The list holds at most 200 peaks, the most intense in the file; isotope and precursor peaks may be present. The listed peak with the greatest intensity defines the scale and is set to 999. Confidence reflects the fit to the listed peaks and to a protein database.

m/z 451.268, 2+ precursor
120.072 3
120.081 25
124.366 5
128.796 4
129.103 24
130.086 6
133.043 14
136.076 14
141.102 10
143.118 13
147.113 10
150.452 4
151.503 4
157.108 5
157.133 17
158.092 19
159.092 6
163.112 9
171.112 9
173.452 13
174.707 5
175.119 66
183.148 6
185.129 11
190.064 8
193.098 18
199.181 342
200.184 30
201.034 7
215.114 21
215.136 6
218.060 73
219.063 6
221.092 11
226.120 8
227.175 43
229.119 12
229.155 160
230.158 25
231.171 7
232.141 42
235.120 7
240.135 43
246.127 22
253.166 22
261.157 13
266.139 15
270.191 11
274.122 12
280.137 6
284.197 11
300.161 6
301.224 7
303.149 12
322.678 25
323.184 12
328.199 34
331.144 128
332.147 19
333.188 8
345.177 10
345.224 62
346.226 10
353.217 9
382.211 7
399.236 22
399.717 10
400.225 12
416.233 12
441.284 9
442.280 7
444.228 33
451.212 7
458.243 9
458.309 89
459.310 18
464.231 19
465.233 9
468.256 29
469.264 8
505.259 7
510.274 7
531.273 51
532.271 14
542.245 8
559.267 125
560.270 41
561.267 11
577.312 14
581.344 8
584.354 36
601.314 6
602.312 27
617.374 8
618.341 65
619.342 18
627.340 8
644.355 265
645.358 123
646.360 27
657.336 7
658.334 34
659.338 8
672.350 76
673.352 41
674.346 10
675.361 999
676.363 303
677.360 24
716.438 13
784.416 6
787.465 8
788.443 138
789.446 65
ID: LIGC(+57.02)IIGR
Confidence: 0.99
Elemental formula: C39H72N12O10S | Calculated mass: 900.5215 Da | Intensity explained: 62% | Cleavages seen: 7 of 7 | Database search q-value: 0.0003 | Neutral mass: 900.521 Da | Peptide ends: one end was not made by the enzyme
Peak assignments: imm. C(cam) at 133.043 | int IG-CO at 143.118 | y1-H2O at 157.108 | y1-NH3 at 158.092 | int IG at 171.112 | y1 at 175.119 | int GC(+57.02)-CO at 190.064 | a2 at 199.181 | a2 isotope at 200.184 | y2-NH3 at 215.114 | int GC(+57.02) at 218.060 | int GC(+57.02) isotope at 219.063 | b2 at 227.175 | y2 at 232.141 | int C(+57.02)I-CO at 246.127 | int C(+57.02)I at 274.122 | b3 at 284.197 | y3-NH3 at 328.199 | int IGC(+57.02) at 331.144 | int IGC(+57.02) isotope at 332.147 | y3 at 345.224 | y3 isotope at 346.226 | a4 at 416.233 | y4-NH3 at 441.284 | b4 at 444.228 | y4 at 458.309 | y4 isotope at 459.310 | y5-NH3 at 601.314 | y5 at 618.341 | y5 isotope at 619.342 | y6-NH3 at 658.334 | y6-NH3 isotope at 659.338 | y6 at 675.361 | y6 isotope at 676.363 | y7 at 788.443 | y7 isotope at 789.446

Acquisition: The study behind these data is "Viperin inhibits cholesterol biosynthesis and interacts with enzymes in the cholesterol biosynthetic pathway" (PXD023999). The specimen is from Homo sapiens. The study asks how the antiviral protein viperin affects cholesterol biosynthesis and which proteins it binds. FLAG-tagged viperin or empty vector was expressed in HEK293T cells, and anti-FLAG immunoprecipitates were analysed by label-free proteomics in triplicate to define the viperin interactome. Conditions of this sample: strain: HEK293T; material: cells; genotype: 3x-FLAG-viperin overexpression; treatment: anti-FLAG pull-down; extract: anti-FLAG immunoprecipitation. Protein cleavage by trypsin. The fragmentation method was HCD, and the measurements were made on Orbitrap Fusion.